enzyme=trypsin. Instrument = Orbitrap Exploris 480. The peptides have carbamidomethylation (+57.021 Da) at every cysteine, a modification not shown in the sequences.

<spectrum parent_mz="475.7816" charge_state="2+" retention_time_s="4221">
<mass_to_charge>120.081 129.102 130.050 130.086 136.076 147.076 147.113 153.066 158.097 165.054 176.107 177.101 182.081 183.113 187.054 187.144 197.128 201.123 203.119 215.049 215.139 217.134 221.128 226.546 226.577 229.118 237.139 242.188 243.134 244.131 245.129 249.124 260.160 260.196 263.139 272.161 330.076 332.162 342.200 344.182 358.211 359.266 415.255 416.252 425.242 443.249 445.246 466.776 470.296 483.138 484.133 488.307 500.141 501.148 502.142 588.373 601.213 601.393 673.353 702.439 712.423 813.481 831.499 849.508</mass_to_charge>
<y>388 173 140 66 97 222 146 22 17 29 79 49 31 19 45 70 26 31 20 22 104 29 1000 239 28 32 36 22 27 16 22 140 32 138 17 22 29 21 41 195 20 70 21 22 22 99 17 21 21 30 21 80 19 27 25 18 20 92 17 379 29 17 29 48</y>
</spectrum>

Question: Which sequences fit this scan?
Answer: TFTLEVLK, probability 99%

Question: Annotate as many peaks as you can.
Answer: 147.113 (y1 +K), 260.196 (y2 +L), 359.266 (y3 +V), 488.307 (y4 +E), 601.393 (y5 +L), 702.439 (y6 +T), 849.508 (y7 +F), 249.124 (b2 +TF), 129.102 (y1-H2O), 130.086 (y1-NH3), 242.188 (y2-H2O), 470.296 (y4-H2O), 831.499 (y7-H2O), 416.252 (y7-H2O 2+), 332.162 (b3-H2O), 445.246 (b4-H2O), 673.353 (b6-H2O), 221.128 (a2), 466.776 (precursor-H2O 2+), 187.144 (int. TL-CO), 197.128 (int. TL-H2O), 201.123 (int. EV-CO), 215.139 (int. TL), 229.118 (int. EV), 243.134 (int. LE), 342.200 (int. LEV), 344.182 (int. TLE), 443.249 (int. TLEV), 120.081 (imm. F)

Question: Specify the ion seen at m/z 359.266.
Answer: At m/z 359.266 the ion is y3, which denotes the last 3 residues (VLK), charge 1+.

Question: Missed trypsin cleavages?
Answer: No.